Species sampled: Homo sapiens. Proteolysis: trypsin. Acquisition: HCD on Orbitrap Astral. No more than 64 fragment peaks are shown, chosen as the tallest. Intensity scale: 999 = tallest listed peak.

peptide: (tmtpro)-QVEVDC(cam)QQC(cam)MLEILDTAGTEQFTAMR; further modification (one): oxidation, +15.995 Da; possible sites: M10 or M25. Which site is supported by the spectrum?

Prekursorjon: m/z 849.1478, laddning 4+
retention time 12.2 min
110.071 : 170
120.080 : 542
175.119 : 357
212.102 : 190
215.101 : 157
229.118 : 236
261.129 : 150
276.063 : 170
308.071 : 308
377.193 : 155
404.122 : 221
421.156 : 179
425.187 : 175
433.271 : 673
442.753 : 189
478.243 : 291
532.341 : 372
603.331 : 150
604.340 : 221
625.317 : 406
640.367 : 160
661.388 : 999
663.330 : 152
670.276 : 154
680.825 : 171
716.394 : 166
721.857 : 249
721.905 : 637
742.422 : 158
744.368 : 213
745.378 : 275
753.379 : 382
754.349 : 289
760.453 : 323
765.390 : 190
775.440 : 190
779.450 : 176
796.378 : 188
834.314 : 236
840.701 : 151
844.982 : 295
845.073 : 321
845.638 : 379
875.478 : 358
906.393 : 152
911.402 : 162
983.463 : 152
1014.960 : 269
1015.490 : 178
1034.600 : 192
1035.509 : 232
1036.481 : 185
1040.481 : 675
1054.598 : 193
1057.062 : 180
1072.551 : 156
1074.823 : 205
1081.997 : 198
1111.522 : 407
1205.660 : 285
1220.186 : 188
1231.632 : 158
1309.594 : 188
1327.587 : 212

There is a fit between y5 at 625.317, y9 at 1040.481 and y10 at 1111.522 and M10, and none between y5 at 625.317, y9 at 1040.481 and y10 at 1111.522 and M25. The modification is placed on M10, which gives (tmtpro)-QVEVDC(cam)QQC(cam)M(ox)LEILDTAGTEQFTAMR.

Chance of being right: 99%
Annotated peaks:
661.39 → b3
1040.48 → y9
433.27 → b1
120.08 → immonium F
1111.52 → y10
625.32 → y5
753.38 → y6
532.34 → b2
875.48 → b5
175.12 → y1
760.45 → b4
308.07 → internal C(cam)M(ox)
478.24 → y4
229.12 → internal VE
1035.51 → b6
404.12 → internal DC(cam)Q
1327.59 → y12
1309.59 → y12-H2O
421.16 → internal C(cam)M(ox)L
276.06 → internal DC(cam)
215.10 → internal VD
377.19 → y3
983.46 → y8
261.13 → internal M(ox)L